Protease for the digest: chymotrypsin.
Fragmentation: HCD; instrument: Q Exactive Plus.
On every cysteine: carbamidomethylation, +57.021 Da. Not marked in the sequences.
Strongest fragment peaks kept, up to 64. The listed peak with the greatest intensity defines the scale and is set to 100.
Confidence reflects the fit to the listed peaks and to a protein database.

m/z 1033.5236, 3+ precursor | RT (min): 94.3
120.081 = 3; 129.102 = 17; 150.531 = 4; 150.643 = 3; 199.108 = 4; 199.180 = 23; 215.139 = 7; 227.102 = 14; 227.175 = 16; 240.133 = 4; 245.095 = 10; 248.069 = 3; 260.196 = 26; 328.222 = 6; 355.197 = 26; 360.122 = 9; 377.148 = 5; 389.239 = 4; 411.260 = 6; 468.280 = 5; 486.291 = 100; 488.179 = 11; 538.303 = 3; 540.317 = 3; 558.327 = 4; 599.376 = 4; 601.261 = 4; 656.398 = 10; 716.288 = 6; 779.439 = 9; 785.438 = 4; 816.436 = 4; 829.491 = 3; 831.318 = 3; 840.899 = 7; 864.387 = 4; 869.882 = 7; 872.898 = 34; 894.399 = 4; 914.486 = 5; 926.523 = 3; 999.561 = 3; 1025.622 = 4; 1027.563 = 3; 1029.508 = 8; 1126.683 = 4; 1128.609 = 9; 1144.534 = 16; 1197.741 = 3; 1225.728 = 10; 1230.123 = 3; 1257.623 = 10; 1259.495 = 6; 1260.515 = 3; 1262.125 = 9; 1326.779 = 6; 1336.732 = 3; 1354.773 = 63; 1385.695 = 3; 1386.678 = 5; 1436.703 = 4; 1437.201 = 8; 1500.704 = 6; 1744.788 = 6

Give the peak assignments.
m/z 260.196: y2 +KL
m/z 389.239: y3 +E
m/z 486.291: y4 +P
m/z 599.376: y5 +L
m/z 656.398: y6 +G
m/z 785.438: y7 +E
m/z 914.486: y8 +E
m/z 1029.508: y9 +D
m/z 1144.534: y10 +D
m/z 1257.623: y11 +L
m/z 1500.704: y13 +DQ
m/z 1744.788: y15 +PM(+15.99)
m/z 872.898: y15^2+
m/z 1262.125: y22^2+
m/z 1436.703: y25^2+ +TTF
m/z 227.175: b2 +LL
m/z 328.222: b3 +T
m/z 829.491: b7
m/z 1025.622: b9 +PV
m/z 1225.728: b11 +TV
m/z 1354.773: b12 +E
m/z 468.280: y4-H2O
m/z 840.899: y15-CH4SO^2+
m/z 864.387: y15-NH3^2+
m/z 1230.123: y22-CH4SO^2+
m/z 411.260: b4-H2O
m/z 558.327: b5-H2O
m/z 199.180: a2
m/z 1197.741: a11
m/z 1326.779: a12
m/z 199.108: internal EP-CO
m/z 215.139: internal LT
m/z 227.102: internal EP
m/z 245.095: internal PM(+15.99)
m/z 355.197: internal PEK
m/z 360.122: internal PM(+15.99)D
m/z 488.179: internal PM(+15.99)DQ
m/z 601.261: internal PM(+15.99)DQL
m/z 716.288: internal PM(+15.99)DQLD
m/z 120.081: immonium F
m/z 1437.201: y25^2+ isotope

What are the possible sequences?
LLTTFPRPVTVEPM(+15.99)DQLDDEEGLPEKL, almost certain

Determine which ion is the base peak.
Peak m/z 486.291 -> y4: the last 4 residues (PEKL), charge 1+.

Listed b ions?
b2, b3, b7, b9, b11 and b12.